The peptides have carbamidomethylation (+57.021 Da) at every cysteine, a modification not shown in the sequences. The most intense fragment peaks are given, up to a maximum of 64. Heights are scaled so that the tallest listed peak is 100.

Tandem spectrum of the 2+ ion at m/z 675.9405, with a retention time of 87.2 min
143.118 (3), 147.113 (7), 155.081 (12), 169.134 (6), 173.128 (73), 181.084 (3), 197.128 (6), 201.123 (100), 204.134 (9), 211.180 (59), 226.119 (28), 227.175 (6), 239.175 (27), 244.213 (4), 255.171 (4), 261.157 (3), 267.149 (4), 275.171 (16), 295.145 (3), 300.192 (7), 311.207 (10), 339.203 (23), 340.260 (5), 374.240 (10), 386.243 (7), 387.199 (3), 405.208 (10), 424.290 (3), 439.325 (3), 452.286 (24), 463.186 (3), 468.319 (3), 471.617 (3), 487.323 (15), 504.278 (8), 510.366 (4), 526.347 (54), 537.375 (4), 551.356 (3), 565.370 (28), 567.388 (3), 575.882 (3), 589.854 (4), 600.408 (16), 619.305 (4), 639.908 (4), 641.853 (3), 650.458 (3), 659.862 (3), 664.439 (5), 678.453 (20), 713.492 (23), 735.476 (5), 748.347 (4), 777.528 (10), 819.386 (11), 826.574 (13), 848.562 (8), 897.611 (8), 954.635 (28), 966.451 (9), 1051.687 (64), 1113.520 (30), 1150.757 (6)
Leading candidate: SIVPGAILIIVAGK
Conf.: secure
Modifications: none; Molecular formula: C64H115N15O16; Calculated mass: 1349.8646 Da; Error: +1.3 ppm; Stretches of unproven order: S1-I2
Peak identities:
147.11 → y1
204.13 → y2
275.17 → y3
374.24 → y4
487.32 → y5
600.41 → y6
713.49 → y7
826.57 → y8
897.61 → y9
954.64 → y10
1051.69 → y11
526.35 → y11++
1150.76 → y12
575.88 → y12++
201.12 → b2
300.19 → b3
173.13 → a2
155.08 → internal PG
169.13 → internal VP-CO
197.13 → internal VP
226.12 → internal PGA
227.18 → internal IL
339.20 → internal PGAI
340.26 → internal ILI
439.33 → internal LIIV
452.29 → internal PGAIL
565.37 → internal PGAILI

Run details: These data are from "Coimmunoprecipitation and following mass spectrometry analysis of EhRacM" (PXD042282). The sample was taken from Entamoeba histolytica HM-1:IMSS. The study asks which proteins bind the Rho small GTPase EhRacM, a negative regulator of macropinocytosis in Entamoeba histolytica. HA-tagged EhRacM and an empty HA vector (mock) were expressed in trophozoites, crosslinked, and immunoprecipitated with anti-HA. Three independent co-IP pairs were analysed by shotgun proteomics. Sample conditions: strain: HM-1:IMSS; material: trophozoites; genotype: HA-EhRacM overexpression; treatment: DSP crosslinking; medium: BIS medium; extract: anti-HA co-immunoprecipitation eluate. Proteins were subjected to digestion with trypsin. The data come from Orbitrap Fusion Lumos.